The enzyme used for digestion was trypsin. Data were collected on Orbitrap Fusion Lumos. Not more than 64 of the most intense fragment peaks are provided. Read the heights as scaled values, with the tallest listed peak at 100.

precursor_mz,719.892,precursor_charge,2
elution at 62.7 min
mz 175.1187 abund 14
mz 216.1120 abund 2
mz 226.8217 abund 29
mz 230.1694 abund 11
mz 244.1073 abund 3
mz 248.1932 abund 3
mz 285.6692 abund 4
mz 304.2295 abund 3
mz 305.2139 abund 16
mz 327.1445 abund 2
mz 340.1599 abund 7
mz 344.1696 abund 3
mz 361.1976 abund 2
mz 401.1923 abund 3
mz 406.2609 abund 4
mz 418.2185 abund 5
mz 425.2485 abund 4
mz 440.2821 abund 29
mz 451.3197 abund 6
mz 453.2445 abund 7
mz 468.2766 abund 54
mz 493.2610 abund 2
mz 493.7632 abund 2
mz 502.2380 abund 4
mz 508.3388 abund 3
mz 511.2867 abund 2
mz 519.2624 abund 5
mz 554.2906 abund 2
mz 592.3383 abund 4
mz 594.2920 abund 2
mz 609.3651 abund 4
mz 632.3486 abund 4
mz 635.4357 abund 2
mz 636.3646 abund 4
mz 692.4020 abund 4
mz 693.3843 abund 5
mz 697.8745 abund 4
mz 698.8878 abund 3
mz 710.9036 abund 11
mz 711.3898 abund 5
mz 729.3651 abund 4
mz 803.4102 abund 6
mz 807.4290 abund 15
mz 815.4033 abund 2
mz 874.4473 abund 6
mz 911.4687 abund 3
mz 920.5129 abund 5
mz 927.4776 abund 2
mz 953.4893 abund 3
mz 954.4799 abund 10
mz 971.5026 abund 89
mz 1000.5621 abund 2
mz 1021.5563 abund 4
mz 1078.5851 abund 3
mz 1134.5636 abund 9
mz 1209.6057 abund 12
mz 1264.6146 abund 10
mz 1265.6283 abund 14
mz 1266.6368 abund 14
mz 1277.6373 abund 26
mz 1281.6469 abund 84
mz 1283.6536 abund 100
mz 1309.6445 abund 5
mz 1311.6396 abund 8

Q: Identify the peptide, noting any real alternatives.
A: [TMTpro]-YPAGNITGWR (0.99)

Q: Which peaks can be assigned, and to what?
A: 175.1187 -> y1; 361.1976 -> y2; 418.2185 -> y3; 519.2624 -> y4; 632.3486 -> y5; 803.4102 -> y7; 874.4473 -> y8; 971.5026 -> y9; 468.2766 -> b1; 636.3646 -> b3; 693.3843 -> b4; 807.4290 -> b5; 920.5129 -> b6; 1021.5563 -> b7; 1078.5851 -> b8; 344.1696 -> y2-NH3; 401.1923 -> y3-NH3; 502.2380 -> y4-NH3; 729.3651 -> y6-NH3; 953.4893 -> y9-H2O; 954.4799 -> y9-NH3; 440.2821 -> a1; 340.1599 -> int(PAGN); 453.2445 -> int(PAGNI); 554.2906 -> int(PAGNIT); 305.2139 -> tag ion